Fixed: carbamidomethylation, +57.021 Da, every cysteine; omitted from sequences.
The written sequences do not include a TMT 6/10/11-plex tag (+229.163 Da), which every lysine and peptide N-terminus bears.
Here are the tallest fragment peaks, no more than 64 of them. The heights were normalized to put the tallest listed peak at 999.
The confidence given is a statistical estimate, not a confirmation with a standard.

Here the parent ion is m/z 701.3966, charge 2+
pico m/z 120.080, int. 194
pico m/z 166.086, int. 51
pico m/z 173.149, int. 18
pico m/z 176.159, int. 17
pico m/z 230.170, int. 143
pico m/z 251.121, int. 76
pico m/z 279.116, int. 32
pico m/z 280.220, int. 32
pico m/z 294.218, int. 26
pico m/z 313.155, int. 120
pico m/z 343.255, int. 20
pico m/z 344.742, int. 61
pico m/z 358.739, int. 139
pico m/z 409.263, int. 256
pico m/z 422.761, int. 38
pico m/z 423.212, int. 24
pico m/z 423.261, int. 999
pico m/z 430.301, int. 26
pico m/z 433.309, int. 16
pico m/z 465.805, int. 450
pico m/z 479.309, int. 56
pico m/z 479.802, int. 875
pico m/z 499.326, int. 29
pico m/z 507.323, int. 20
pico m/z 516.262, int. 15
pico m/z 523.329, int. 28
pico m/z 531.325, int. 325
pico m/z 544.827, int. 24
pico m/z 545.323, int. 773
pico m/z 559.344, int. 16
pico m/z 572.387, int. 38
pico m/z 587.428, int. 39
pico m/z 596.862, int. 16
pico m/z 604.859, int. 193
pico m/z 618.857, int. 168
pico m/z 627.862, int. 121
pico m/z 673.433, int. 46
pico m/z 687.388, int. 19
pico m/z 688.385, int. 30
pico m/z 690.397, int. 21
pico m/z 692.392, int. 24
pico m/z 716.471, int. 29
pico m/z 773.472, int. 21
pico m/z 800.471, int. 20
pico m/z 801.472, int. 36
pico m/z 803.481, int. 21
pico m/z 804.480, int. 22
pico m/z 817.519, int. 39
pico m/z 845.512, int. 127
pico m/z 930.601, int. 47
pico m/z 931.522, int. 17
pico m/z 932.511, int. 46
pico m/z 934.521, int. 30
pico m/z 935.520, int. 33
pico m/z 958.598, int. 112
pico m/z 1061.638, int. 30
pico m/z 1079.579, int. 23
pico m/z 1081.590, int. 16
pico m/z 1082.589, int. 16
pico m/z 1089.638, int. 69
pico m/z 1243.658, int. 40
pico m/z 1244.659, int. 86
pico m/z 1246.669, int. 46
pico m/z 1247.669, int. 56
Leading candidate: KEELMFF
Match confidence: high
Modified residues: only the fixed ones; Chemical formula: C61[13C]8H106N10[15N]2O16S; Precursor error: +0.5 ppm; Matched intensity: 43%; Bond coverage: 6 of 6; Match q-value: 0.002; Neutral mass: 1400.779 Da; Termini: one end was not made by the enzyme
Identified fragments:
120.080: imm F
166.086: y1
230.170: tag ion
313.155: y2
479.802: b4^2
545.323: b5^2
587.428: b1
618.857: b6^2
692.392: prec-H2O^2
716.471: b2
817.519: a3
845.512: b3
930.601: a4
958.598: b4
1061.638: a5
1089.638: b5

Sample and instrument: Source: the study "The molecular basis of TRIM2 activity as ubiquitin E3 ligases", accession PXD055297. The study's record names Homo sapiens and Mus musculus. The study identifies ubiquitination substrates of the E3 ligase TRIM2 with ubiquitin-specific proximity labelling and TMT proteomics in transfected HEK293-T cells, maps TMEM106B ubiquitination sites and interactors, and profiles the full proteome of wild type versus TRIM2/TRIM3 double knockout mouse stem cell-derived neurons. Lysis, reduction/alkylation, SP3 trypsin digestion, TMT isobaric labelling, pooling, offline high pH reversed-phase fractionation; nanoLC C18 with DDA on Orbitrap Fusion Lumos, positive mode. The protease used was trypsin. The spectra were recorded with HCD fragmentation.